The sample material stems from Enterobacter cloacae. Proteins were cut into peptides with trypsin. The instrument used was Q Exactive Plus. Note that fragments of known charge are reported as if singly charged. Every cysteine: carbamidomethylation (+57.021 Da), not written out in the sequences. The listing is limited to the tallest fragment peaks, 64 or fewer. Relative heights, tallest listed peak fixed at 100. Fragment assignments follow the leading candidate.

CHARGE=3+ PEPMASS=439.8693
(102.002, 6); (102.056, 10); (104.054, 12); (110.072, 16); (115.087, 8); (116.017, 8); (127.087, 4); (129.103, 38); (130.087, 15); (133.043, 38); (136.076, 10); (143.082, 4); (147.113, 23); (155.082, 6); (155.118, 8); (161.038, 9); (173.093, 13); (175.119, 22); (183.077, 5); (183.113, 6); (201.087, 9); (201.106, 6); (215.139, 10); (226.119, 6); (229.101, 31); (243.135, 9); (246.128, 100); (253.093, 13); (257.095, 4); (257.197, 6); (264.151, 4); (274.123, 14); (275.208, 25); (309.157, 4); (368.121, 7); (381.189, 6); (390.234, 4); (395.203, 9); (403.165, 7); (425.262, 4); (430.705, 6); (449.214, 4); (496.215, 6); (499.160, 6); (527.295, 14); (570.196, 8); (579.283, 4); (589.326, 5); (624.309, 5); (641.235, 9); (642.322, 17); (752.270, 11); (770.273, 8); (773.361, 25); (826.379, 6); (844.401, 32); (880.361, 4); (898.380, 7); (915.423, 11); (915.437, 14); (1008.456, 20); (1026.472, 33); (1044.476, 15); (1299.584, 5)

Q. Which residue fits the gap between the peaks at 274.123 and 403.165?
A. Taking the difference yields 129.042, in agreement with glutamate (E), residue mass 129.043.

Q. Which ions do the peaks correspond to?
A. {"y1 +K": 147.113, "y2 +K": 275.208, "y3 +D": 390.234, "y4 +H": 527.295, "y4²⁺": 264.151, "y5 +D": 642.322, "y6 +M": 773.361, "y7 +A": 844.401, "y8 +A": 915.437, "y9 +E": 1044.476, "y10²⁺ +L": 579.283, "b2 +CL": 274.123, "b3 +E": 403.165, "y1-H2O": 129.103, "y1-NH3": 130.087, "y2-H2O": 257.197, "y5-H2O": 624.309, "y8-H2O²⁺": 449.214, "y9-H2O": 1026.472, "a1": 133.043, "a2": 246.128, "internal-AA-CO": 115.087, "internal-AA": 143.082, "internal-EA-CO": 173.093, "internal-EA-H2O": 183.077, "internal-EA": 201.087, "internal-LE-CO": 215.139, "internal-LE": 243.135, "internal-DH": 253.093, "internal-DHD": 368.121, "internal-HDK": 381.189, "internal-DHDK": 496.215, "internal-MDHD": 499.160, "imm E": 102.056, "imm M": 104.054, "imm H": 110.072}

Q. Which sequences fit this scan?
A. CLEAAMDHDKK
Chance of being right: 99%

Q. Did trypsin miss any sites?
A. Yes: after K10 (1 in all).

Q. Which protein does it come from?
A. Lon protease (lon, A0A7H8UKE8), residues 39 to 49 (other genes whose proteins hold it: 1).

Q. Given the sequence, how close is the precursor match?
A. The m/z should be 439.8690 in theory, so the error is +0.6 ppm.